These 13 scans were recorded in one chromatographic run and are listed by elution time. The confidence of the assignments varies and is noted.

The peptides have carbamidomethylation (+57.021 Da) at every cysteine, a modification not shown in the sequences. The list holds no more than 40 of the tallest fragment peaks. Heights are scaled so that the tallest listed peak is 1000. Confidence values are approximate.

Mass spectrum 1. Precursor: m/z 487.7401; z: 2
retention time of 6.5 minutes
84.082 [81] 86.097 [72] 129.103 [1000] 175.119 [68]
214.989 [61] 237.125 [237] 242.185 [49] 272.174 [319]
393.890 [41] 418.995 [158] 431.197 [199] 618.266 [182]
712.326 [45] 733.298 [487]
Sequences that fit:
- IKDCGQ(+0.98)PR (confident, 98%)
Calculated monoisotopic mass: 973.4651 Da | Error: +0.5 ppm | Intensity explained: 49% | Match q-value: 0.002 | From protein: Complement C1r subcomponent (C1R, P00736) | Position in protein: 373-380 | Precursor neutral mass: 973.466 Da | Order not shown by the fragments: C4-Q6
Marked peaks:
84.082 [81] [imm K-NH3] 86.097 [72] [imm L/I] 129.103 [1000] [n/a] 175.119 [68] [y1]
214.989 [61] [n/a] 237.125 [237] [n/a] 242.185 [49] [b2] 272.174 [319] [y2]
393.890 [41] [n/a] 418.995 [158] [n/a] 431.197 [199] [y7 2+] 618.266 [182] [y5]
712.326 [45] [n/a] 733.298 [487] [y6]

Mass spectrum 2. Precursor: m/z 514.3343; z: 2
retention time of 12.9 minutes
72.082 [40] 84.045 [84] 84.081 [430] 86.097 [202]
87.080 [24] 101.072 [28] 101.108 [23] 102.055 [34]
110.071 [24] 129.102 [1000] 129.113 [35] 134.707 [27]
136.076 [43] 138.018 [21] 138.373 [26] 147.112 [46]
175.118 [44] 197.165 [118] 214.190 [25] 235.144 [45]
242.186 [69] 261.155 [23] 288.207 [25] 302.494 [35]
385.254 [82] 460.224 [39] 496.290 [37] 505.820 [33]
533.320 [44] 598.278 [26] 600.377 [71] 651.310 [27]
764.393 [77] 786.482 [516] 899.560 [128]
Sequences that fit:
- KISVIRPSK (confident, 98%)
Calculated monoisotopic mass: 1026.6550 Da | Error: -0.9 ppm | Intensity explained: 75% | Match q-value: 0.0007 | From protein: Complement factor B (CFB, P00751) | Position in protein: 498-506 | Precursor neutral mass: 1026.654 Da | Order not shown by the fragments: S3-V4, I5-S8
Marked peaks:
72.082 [40] [imm V] 84.045 [84] [n/a] 84.081 [430] [imm K-NH3] 86.097 [202] [imm L/I]
87.080 [24] [n/a] 101.072 [28] [n/a] 101.108 [23] [a1] 102.055 [34] [n/a]
110.071 [24] [n/a] 129.102 [1000] [y1-H2O] 129.113 [35] [imm R] 134.707 [27] [n/a]
136.076 [43] [n/a] 138.018 [21] [n/a] 138.373 [26] [n/a] 147.112 [46] [y1]
175.118 [44] [n/a] 197.165 [118] [n/a] 214.190 [25] [a2] 235.144 [45] [y4-H2O 2+]
242.186 [69] [b2] 261.155 [23] [n/a] 288.207 [25] [n/a] 302.494 [35] [n/a]
385.254 [82] [n/a] 460.224 [39] [n/a] 496.290 [37] [n/a] 505.820 [33] [parent-NH3 2+]
533.320 [44] [n/a] 598.278 [26] [n/a] 600.377 [71] [y5] 651.310 [27] [n/a]
764.393 [77] [n/a] 786.482 [516] [y7] 899.560 [128] [y8]

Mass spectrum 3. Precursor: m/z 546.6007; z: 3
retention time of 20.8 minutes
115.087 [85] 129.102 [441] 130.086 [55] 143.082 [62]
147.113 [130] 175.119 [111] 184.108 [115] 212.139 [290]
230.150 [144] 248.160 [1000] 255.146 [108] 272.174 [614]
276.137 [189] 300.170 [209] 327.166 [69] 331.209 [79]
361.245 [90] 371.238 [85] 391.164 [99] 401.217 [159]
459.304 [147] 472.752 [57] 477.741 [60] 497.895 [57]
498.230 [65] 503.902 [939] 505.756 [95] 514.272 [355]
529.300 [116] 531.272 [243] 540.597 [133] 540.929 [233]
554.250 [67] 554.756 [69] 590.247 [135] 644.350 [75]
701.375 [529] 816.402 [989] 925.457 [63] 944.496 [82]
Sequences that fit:
- AAVYHHFISDGVRK, carrying a calcium ion in place of two protons (+37.947 Da) at an undetermined site (possible, 40%)
Precursor neutral mass: 1636.780 Da
Marked peaks:
115.087 [85] [a2] 129.102 [441] [y1-H2O] 130.086 [55] [y1-NH3] 143.082 [62] [b2]
147.113 [130] [y1] 175.119 [111] [n/a] 184.108 [115] [n/a] 212.139 [290] [n/a]
230.150 [144] [n/a] 248.160 [1000] [n/a] 255.146 [108] [n/a] 272.174 [614] [n/a]
276.137 [189] [n/a] 300.170 [209] [n/a] 327.166 [69] [n/a] 331.209 [79] [n/a]
361.245 [90] [n/a] 371.238 [85] [n/a] 391.164 [99] [n/a] 401.217 [159] [n/a]
459.304 [147] [y4] 472.752 [57] [n/a] 477.741 [60] [n/a] 497.895 [57] [n/a]
498.230 [65] [n/a] 503.902 [939] [n/a] 505.756 [95] [n/a] 514.272 [355] [n/a]
529.300 [116] [n/a] 531.272 [243] [n/a] 540.597 [133] [parent-H2O 3+] 540.929 [233] [parent-NH3 3+]
554.250 [67] [n/a] 554.756 [69] [n/a] 590.247 [135] [b10 2+] 644.350 [75] [n/a]
701.375 [529] [n/a] 816.402 [989] [n/a] 925.457 [63] [n/a] 944.496 [82] [n/a]

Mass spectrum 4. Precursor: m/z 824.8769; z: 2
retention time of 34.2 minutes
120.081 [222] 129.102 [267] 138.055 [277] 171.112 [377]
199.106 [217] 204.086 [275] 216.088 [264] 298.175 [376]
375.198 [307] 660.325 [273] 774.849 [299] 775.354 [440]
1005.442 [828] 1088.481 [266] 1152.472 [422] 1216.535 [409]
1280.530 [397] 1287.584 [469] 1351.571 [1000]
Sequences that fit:
- TPVAQM(+15.99)TEDAVDAER (confident, 99%)
Calculated monoisotopic mass: 1647.7410 Da | Error: -1.1 ppm | Intensity explained: 72% | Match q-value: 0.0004 | From protein: Complement C3 (C3, P01024) | Position in protein: 985-999 | Precursor neutral mass: 1647.739 Da | Order not shown by the fragments: T1-P2, T7-E8, A10-D12, A13-R15
Marked peaks:
120.081 [222] [n/a] 129.102 [267] [n/a] 138.055 [277] [n/a] 171.112 [377] [a2]
199.106 [217] [b2] 204.086 [275] [n/a] 216.088 [264] [n/a] 298.175 [376] [b3]
375.198 [307] [y3] 660.325 [273] [y6] 774.849 [299] [n/a] 775.354 [440] [y7]
1005.442 [828] [y9] 1088.481 [266] [y10-CH4SO] 1152.472 [422] [y10] 1216.535 [409] [y11-CH4SO]
1280.530 [397] [y11] 1287.584 [469] [n/a] 1351.571 [1000] [y12]

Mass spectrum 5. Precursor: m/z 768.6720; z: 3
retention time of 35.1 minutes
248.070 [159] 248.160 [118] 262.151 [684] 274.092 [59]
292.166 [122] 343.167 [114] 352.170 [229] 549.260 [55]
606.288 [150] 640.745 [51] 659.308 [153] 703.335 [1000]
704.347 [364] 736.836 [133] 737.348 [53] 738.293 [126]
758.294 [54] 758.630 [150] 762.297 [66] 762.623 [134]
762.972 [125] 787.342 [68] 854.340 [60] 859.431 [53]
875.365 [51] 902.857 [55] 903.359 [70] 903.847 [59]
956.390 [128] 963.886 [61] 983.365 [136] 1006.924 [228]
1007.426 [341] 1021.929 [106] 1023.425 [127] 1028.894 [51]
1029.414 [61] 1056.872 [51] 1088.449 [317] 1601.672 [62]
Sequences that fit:
- KYTYNYEAESSSGVPGTADSR and a sodium ion in place of a proton (+21.982 Da), position not fixed by the fragments (possible, 40%)
Precursor neutral mass: 2302.994 Da
Marked peaks:
248.070 [159] [n/a] 248.160 [118] [n/a] 262.151 [684] [y2] 274.092 [59] [n/a]
292.166 [122] [b2] 343.167 [114] [y7-H2O 2+] 352.170 [229] [y7 2+] 549.260 [55] [y5]
606.288 [150] [y6] 640.745 [51] [n/a] 659.308 [153] [n/a] 703.335 [1000] [y7]
704.347 [364] [n/a] 736.836 [133] [n/a] 737.348 [53] [n/a] 738.293 [126] [n/a]
758.294 [54] [n/a] 758.630 [150] [n/a] 762.297 [66] [n/a] 762.623 [134] [n/a]
762.972 [125] [n/a] 787.342 [68] [n/a] 854.340 [60] [n/a] 859.431 [53] [y9]
875.365 [51] [n/a] 902.857 [55] [n/a] 903.359 [70] [n/a] 903.847 [59] [n/a]
956.390 [128] [y18 2+] 963.886 [61] [n/a] 983.365 [136] [n/a] 1006.924 [228] [y19 2+]
1007.426 [341] [y19 2+ isotope] 1021.929 [106] [b19 2+] 1023.425 [127] [n/a] 1028.894 [51] [n/a]
1029.414 [61] [n/a] 1056.872 [51] [n/a] 1088.449 [317] [y20 2+] 1601.672 [62] [b14]

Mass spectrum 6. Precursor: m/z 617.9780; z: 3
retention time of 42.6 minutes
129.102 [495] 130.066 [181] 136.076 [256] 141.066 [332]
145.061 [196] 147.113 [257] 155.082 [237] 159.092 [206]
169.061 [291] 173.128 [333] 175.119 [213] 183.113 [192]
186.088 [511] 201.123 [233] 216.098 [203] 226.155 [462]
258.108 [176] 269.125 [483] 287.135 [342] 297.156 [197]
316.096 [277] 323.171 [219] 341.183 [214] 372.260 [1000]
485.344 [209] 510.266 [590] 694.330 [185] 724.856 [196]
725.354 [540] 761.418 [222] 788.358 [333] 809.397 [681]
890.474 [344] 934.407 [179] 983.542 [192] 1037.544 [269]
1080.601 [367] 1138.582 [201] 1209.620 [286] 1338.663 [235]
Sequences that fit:
- ANTVQEATFQ(+0.98)M(+15.99)ELPKK (confident, 99%)
Calculated monoisotopic mass: 1850.9084 Da | Error: +2.0 ppm | Intensity explained: 64% | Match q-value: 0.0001 | From protein: Inter-alpha-trypsin inhibitor heavy chain H4 (ITIH4, Q14624) | Position in protein: 61-76 | Precursor neutral mass: 1850.912 Da | Order not shown by the fragments: A1-N2, V4-Q5, M11-E12, P14-K15
Marked peaks:
129.102 [495] [y1-H2O] 130.066 [181] [n/a] 136.076 [256] [n/a] 141.066 [332] [n/a]
145.061 [196] [n/a] 147.113 [257] [y1] 155.082 [237] [n/a] 159.092 [206] [n/a]
169.061 [291] [b2-NH3] 173.128 [333] [internal TV-CO] 175.119 [213] [n/a] 183.113 [192] [internal TV-H2O]
186.088 [511] [b2] 201.123 [233] [internal TV] 216.098 [203] [internal NT] 226.155 [462] [internal PK]
258.108 [176] [internal QE] 269.125 [483] [b3-H2O] 287.135 [342] [b3] 297.156 [197] [n/a]
316.096 [277] [n/a] 323.171 [219] [n/a] 341.183 [214] [n/a] 372.260 [1000] [y3]
485.344 [209] [y4] 510.266 [590] [y8-H2O 2+] 694.330 [185] [n/a] 724.856 [196] [y12-H2O 2+]
725.354 [540] [y12-NH3 2+] 761.418 [222] [y6] 788.358 [333] [n/a] 809.397 [681] [n/a]
890.474 [344] [y7] 934.407 [179] [n/a] 983.542 [192] [n/a] 1037.544 [269] [y8]
1080.601 [367] [n/a] 1138.582 [201] [y9] 1209.620 [286] [y10] 1338.663 [235] [y11]

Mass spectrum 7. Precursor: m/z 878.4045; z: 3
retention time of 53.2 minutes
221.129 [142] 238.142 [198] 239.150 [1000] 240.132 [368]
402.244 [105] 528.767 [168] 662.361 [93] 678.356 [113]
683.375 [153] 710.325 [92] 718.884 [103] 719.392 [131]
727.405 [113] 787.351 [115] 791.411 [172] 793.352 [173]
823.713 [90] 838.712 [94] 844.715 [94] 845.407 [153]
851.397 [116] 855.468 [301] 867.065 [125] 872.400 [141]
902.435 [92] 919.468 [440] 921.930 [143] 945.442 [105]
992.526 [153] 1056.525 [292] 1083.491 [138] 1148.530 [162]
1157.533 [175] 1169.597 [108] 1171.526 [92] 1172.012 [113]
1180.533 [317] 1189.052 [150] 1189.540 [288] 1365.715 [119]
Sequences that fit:
- QKPDGVFQEDAPVIHQEM(+15.99)IGGLR, carrying an iron(III) ion in place of three protons (+52.911 Da) at an undetermined site (possible, 40%)
Precursor neutral mass: 2632.192 Da
Marked peaks:
221.129 [142] [n/a] 238.142 [198] [n/a] 239.150 [1000] [b2-H2O] 240.132 [368] [b2-NH3]
402.244 [105] [y4] 528.767 [168] [y9 2+] 662.361 [93] [y6] 678.356 [113] [n/a]
683.375 [153] [y12 2+] 710.325 [92] [n/a] 718.884 [103] [y13 2+] 719.392 [131] [y13 2+ isotope]
727.405 [113] [y7-CH4SO] 787.351 [115] [n/a] 791.411 [172] [y7] 793.352 [173] [n/a]
823.713 [90] [n/a] 838.712 [94] [n/a] 844.715 [94] [n/a] 845.407 [153] [n/a]
851.397 [116] [n/a] 855.468 [301] [y8-CH4SO] 867.065 [125] [n/a] 872.400 [141] [parent-H2O 3+]
902.435 [92] [y8-NH3] 919.468 [440] [y8] 921.930 [143] [n/a] 945.442 [105] [n/a]
992.526 [153] [y9-CH4SO] 1056.525 [292] [y9] 1083.491 [138] [n/a] 1148.530 [162] [n/a]
1157.533 [175] [n/a] 1169.597 [108] [y10] 1171.526 [92] [n/a] 1172.012 [113] [n/a]
1180.533 [317] [y21-NH3 2+] 1189.052 [150] [n/a] 1189.540 [288] [n/a] 1365.715 [119] [y12]

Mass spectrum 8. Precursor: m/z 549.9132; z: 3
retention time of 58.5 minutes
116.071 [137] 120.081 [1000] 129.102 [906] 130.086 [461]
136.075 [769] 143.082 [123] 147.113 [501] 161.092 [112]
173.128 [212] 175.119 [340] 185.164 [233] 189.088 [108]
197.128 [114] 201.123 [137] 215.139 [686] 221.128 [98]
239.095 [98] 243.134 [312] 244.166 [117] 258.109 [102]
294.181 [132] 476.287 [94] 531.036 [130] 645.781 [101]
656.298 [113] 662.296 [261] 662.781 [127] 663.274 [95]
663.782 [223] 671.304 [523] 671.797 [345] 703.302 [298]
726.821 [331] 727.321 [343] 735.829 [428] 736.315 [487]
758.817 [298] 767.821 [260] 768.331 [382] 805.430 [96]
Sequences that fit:
- LEDM(+15.99)EQALSPSVFK with a calcium ion in place of two protons (+37.947 Da); the site is not settled (possible, 40%)
Precursor neutral mass: 1646.718 Da
Marked peaks:
116.071 [137] [n/a] 120.081 [1000] [imm F] 129.102 [906] [y1-H2O] 130.086 [461] [y1-NH3]
136.075 [769] [n/a] 143.082 [123] [n/a] 147.113 [501] [y1] 161.092 [112] [n/a]
173.128 [212] [n/a] 175.119 [340] [n/a] 185.164 [233] [n/a] 189.088 [108] [n/a]
197.128 [114] [y3 2+] 201.123 [137] [n/a] 215.139 [686] [a2] 221.128 [98] [n/a]
239.095 [98] [n/a] 243.134 [312] [b2] 244.166 [117] [n/a] 258.109 [102] [n/a]
294.181 [132] [y2] 476.287 [94] [n/a] 531.036 [130] [n/a] 645.781 [101] [n/a]
656.298 [113] [n/a] 662.296 [261] [n/a] 662.781 [127] [n/a] 663.274 [95] [n/a]
663.782 [223] [n/a] 671.304 [523] [y12-CH4SO 2+] 671.797 [345] [n/a] 703.302 [298] [y12 2+]
726.821 [331] [n/a] 727.321 [343] [n/a] 735.829 [428] [y13-CH4SO 2+] 736.315 [487] [n/a]
758.817 [298] [y13-H2O 2+] 767.821 [260] [y13 2+] 768.331 [382] [n/a] 805.430 [96] [n/a]

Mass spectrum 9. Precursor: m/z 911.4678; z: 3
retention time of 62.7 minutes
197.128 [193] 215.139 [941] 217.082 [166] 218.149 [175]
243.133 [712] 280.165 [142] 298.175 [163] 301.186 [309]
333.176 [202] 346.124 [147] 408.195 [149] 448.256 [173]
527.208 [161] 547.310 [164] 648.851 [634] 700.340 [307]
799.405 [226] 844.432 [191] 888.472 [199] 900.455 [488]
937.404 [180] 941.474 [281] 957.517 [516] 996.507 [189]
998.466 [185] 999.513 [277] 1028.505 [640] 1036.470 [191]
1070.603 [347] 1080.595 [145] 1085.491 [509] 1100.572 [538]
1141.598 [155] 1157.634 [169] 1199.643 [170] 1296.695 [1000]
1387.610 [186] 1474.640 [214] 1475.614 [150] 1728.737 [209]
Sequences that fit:
- EIESRLQLMSMDCPGQVPERLLK at M+3 (unlikely, 30%)
Precursor neutral mass: 2731.382 Da (M+3 peak)
Marked peaks:
197.128 [193] [n/a] 215.139 [941] [a2] 217.082 [166] [n/a] 218.149 [175] [n/a]
243.133 [712] [b2] 280.165 [142] [n/a] 298.175 [163] [n/a] 301.186 [309] [n/a]
333.176 [202] [n/a] 346.124 [147] [n/a] 408.195 [149] [n/a] 448.256 [173] [n/a]
527.208 [161] [n/a] 547.310 [164] [n/a] 648.851 [634] [y11 2+] 700.340 [307] [n/a]
799.405 [226] [n/a] 844.432 [191] [n/a] 888.472 [199] [n/a] 900.455 [488] [n/a]
937.404 [180] [n/a] 941.474 [281] [n/a] 957.517 [516] [n/a] 996.507 [189] [n/a]
998.466 [185] [n/a] 999.513 [277] [n/a] 1028.505 [640] [n/a] 1036.470 [191] [b18 2+]
1070.603 [347] [n/a] 1080.595 [145] [n/a] 1085.491 [509] [n/a] 1100.572 [538] [b9]
1141.598 [155] [n/a] 1157.634 [169] [n/a] 1199.643 [170] [n/a] 1296.695 [1000] [y11]
1387.610 [186] [n/a] 1474.640 [214] [n/a] 1475.614 [150] [n/a] 1728.737 [209] [n/a]

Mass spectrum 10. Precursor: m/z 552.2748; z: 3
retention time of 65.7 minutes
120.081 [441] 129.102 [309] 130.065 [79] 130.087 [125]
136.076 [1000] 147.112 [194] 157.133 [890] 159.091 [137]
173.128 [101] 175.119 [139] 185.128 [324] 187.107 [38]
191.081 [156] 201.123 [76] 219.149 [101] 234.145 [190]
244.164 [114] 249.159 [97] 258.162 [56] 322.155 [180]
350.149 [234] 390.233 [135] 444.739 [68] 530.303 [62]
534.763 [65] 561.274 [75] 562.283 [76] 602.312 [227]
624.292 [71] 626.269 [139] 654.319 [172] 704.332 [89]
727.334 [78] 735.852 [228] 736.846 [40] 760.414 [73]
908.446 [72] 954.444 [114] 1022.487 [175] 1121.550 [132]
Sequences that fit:
- ALYWVNGQVPDGVSK with a sodium ion in place of a proton (+21.982 Da); the site is not settled (probable, 90%)
From protein: Apolipoprotein B-100 (APOB, P04114) | Position in protein: 718-732 | Precursor neutral mass: 1653.803 Da
Marked peaks:
120.081 [441] [n/a] 129.102 [309] [y1-H2O] 130.065 [79] [n/a] 130.087 [125] [y1-NH3]
136.076 [1000] [imm Y] 147.112 [194] [y1] 157.133 [890] [a2] 159.091 [137] [imm W]
173.128 [101] [n/a] 175.119 [139] [n/a] 185.128 [324] [b2] 187.107 [38] [y4-NH3 2+]
191.081 [156] [n/a] 201.123 [76] [n/a] 219.149 [101] [n/a] 234.145 [190] [y2]
244.164 [114] [n/a] 249.159 [97] [n/a] 258.162 [56] [n/a] 322.155 [180] [internal YW-CO]
350.149 [234] [internal YW] 390.233 [135] [y4] 444.739 [68] [n/a] 530.303 [62] [n/a]
534.763 [65] [n/a] 561.274 [75] [y11 2+] 562.283 [76] [n/a] 602.312 [227] [n/a]
624.292 [71] [y6] 626.269 [139] [n/a] 654.319 [172] [y12 2+] 704.332 [89] [n/a]
727.334 [78] [y13-NH3 2+] 735.852 [228] [y13 2+] 736.846 [40] [n/a] 760.414 [73] [n/a]
908.446 [72] [y9] 954.444 [114] [n/a] 1022.487 [175] [y10] 1121.550 [132] [y11]

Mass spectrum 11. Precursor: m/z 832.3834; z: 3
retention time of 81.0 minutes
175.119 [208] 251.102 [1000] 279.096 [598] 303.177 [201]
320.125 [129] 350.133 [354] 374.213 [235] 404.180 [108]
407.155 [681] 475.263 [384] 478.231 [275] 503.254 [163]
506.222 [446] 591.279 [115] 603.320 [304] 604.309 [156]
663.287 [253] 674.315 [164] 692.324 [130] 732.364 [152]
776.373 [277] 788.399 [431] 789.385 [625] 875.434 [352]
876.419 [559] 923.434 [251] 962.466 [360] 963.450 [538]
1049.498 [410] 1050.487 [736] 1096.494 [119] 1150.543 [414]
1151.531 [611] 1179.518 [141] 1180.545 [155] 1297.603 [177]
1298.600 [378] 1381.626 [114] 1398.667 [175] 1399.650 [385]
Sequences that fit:
- DYAGVFSDAGLTFTSSSGQ(+0.98)QTAQR (possible, 60%)
- DYAGVFSDAGLTFTSSSGQQ(+0.98)TAQR (unlikely, 35%)
Positional isomers that this scan does not fully resolve.
From protein: Complement C3 (C3, P01024) | Position in protein: 634-657 | Precursor neutral mass: 2494.128 Da
Marked peaks under the best match:
175.119 [208] [y1] 251.102 [1000] [a2] 279.096 [598] [b2] 303.177 [201] [y2]
320.125 [129] [n/a] 350.133 [354] [b3] 374.213 [235] [y3] 404.180 [108] [n/a]
407.155 [681] [b4] 475.263 [384] [y4] 478.231 [275] [a5] 503.254 [163] [n/a]
506.222 [446] [b5] 591.279 [115] [n/a] 603.320 [304] [y5] 604.309 [156] [n/a]
663.287 [253] [n/a] 674.315 [164] [n/a] 692.324 [130] [n/a] 732.364 [152] [y6]
776.373 [277] [y15-H2O 2+] 788.399 [431] [n/a] 789.385 [625] [y7] 875.434 [352] [n/a]
876.419 [559] [y8] 923.434 [251] [n/a] 962.466 [360] [n/a] 963.450 [538] [y9]
1049.498 [410] [n/a] 1050.487 [736] [y10] 1096.494 [119] [b11] 1150.543 [414] [n/a]
1151.531 [611] [y11] 1179.518 [141] [b12-H2O] 1180.545 [155] [n/a] 1297.603 [177] [n/a]
1298.600 [378] [y12] 1381.626 [114] [y13-H2O] 1398.667 [175] [n/a] 1399.650 [385] [y13]

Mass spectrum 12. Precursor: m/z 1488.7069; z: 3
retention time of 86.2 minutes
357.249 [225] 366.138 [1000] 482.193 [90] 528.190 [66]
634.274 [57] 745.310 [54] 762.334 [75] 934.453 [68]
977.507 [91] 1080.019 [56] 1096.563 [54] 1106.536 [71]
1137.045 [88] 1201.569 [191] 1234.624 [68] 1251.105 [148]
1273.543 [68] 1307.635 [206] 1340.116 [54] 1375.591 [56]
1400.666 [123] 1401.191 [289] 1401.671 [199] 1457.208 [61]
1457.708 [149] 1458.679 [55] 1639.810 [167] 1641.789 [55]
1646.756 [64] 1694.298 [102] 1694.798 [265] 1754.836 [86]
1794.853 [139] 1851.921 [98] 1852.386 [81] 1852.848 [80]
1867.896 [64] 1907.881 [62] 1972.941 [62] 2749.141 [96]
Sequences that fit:
- YVEQNQNSICN(+0.98)SLLWLVENYQLDNGSFKENSQYQPIK (probable, 85%)
Calculated monoisotopic mass: 4463.1016 Da | Error: -0.6 ppm | Intensity explained: 53% | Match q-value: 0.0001 | From protein: Complement C5 (C5, P01031) | Position in protein: 1092-1128 | Precursor neutral mass: 4463.099 Da | Order not shown by the fragments: Y1-Q4, S8-I9, C10-L13, Y20-Q21, N24-F27, N30-Q34, P35-K37
Marked peaks:
357.249 [225] [y3] 366.138 [1000] [n/a] 482.193 [90] [n/a] 528.190 [66] [n/a]
634.274 [57] [b5] 745.310 [54] [b6-NH3] 762.334 [75] [b6] 934.453 [68] [y16 2+]
977.507 [91] [y8] 1080.019 [56] [y18 2+] 1096.563 [54] [n/a] 1106.536 [71] [y9]
1137.045 [88] [y19 2+] 1201.569 [191] [y20 2+] 1234.624 [68] [y10] 1251.105 [148] [y21 2+]
1273.543 [68] [n/a] 1307.635 [206] [y22 2+] 1340.116 [54] [n/a] 1375.591 [56] [n/a]
1400.666 [123] [y23 2+] 1401.191 [289] [n/a] 1401.671 [199] [n/a] 1457.208 [61] [y24 2+]
1457.708 [149] [y24 2+ isotope] 1458.679 [55] [n/a] 1639.810 [167] [y14] 1641.789 [55] [n/a]
1646.756 [64] [b14-H2O] 1694.298 [102] [n/a] 1694.798 [265] [y28 2+] 1754.836 [86] [y15]
1794.853 [139] [y30 2+] 1851.921 [98] [y31 2+] 1852.386 [81] [n/a] 1852.848 [80] [n/a]
1867.896 [64] [y16] 1907.881 [62] [n/a] 1972.941 [62] [y33 2+] 2749.141 [96] [n/a]

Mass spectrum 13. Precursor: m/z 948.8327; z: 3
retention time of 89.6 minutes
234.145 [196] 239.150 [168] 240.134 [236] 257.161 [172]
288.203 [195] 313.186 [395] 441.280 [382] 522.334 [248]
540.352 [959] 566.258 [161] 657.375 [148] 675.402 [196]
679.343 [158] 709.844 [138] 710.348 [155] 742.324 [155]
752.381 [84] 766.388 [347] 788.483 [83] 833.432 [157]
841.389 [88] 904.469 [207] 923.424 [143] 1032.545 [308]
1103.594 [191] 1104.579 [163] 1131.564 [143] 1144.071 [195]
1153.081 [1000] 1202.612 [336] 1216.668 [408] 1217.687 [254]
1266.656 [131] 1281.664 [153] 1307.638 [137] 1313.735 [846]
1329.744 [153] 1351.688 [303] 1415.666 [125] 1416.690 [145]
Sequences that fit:
- LAQKVPTADLEDVLPLAEDITNILSK plus a calcium ion in place of two protons (+37.947 Da), site not determined (possible, 40%)
Precursor neutral mass: 2843.476 Da
Marked peaks:
234.145 [196] [y2] 239.150 [168] [n/a] 240.134 [236] [n/a] 257.161 [172] [internal QK]
288.203 [195] [n/a] 313.186 [395] [b3] 441.280 [382] [b4] 522.334 [248] [b5-H2O]
540.352 [959] [b5] 566.258 [161] [n/a] 657.375 [148] [y12 2+] 675.402 [196] [y6]
679.343 [158] [n/a] 709.844 [138] [b13 2+] 710.348 [155] [b13 2+ isotope] 742.324 [155] [n/a]
752.381 [84] [n/a] 766.388 [347] [b14 2+] 788.483 [83] [y7] 833.432 [157] [n/a]
841.389 [88] [n/a] 904.469 [207] [y16 2+] 923.424 [143] [n/a] 1032.545 [308] [y9]
1103.594 [191] [y10] 1104.579 [163] [n/a] 1131.564 [143] [n/a] 1144.071 [195] [y21-H2O 2+]
1153.081 [1000] [y21 2+] 1202.612 [336] [y22 2+] 1216.668 [408] [y11] 1217.687 [254] [n/a]
1266.656 [131] [y23 2+] 1281.664 [153] [n/a] 1307.638 [137] [n/a] 1313.735 [846] [y12]
1329.744 [153] [n/a] 1351.688 [303] [n/a] 1415.666 [125] [n/a] 1416.690 [145] [n/a]

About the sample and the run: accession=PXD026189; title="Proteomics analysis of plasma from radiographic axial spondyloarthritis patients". Material from Homo sapiens was analysed. Plasma proteomics of biologic-naive axial spondyloarthritis patients before and during treatment with the TNF inhibitor adalimumab, sampled at baseline, day 3-5, week 2 and week 14. Patients were classified as responders or non-responders by ASAS20 at week 14 to find markers of treatment effect and response. Conditions of this sample: material: depleted plasma; time: baseline; treatment: none (pre-treatment); clinical group: axial spondyloarthritis, responder. Peptides were produced with trypsin as the protease. The spectra were recorded on Q Exactive HF.